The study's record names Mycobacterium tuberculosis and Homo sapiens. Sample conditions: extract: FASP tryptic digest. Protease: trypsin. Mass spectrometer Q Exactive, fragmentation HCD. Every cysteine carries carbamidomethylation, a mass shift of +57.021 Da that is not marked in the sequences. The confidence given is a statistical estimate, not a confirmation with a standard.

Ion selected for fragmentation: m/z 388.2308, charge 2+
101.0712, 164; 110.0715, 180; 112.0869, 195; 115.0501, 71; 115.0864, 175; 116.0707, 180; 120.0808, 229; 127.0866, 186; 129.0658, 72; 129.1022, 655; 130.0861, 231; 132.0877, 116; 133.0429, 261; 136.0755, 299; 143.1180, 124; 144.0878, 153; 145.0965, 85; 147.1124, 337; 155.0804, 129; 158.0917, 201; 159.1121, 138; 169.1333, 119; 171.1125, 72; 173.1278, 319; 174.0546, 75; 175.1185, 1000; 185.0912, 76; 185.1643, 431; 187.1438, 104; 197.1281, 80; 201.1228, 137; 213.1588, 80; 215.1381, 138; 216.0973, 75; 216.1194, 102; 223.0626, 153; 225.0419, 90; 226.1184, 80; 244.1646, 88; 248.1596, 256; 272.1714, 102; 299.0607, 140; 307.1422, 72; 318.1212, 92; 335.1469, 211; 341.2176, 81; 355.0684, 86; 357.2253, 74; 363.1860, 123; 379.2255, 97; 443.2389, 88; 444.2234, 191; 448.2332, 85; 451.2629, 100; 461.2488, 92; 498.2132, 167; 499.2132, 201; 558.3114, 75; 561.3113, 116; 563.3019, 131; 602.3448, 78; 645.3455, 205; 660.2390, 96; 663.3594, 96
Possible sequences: {"LVLSSEK": 0.40, "VITVDTK": 0.05}
Measured neutral mass: 774.447 Da
Peak labels under the best match: y1-H2O 129.1022, y1-NH3 130.0861, y1 147.1124, a2 185.1643, b2 213.1588, y3 363.1860, p-H2O 2+ 379.2255, y5 563.3019, y6-NH3 645.3455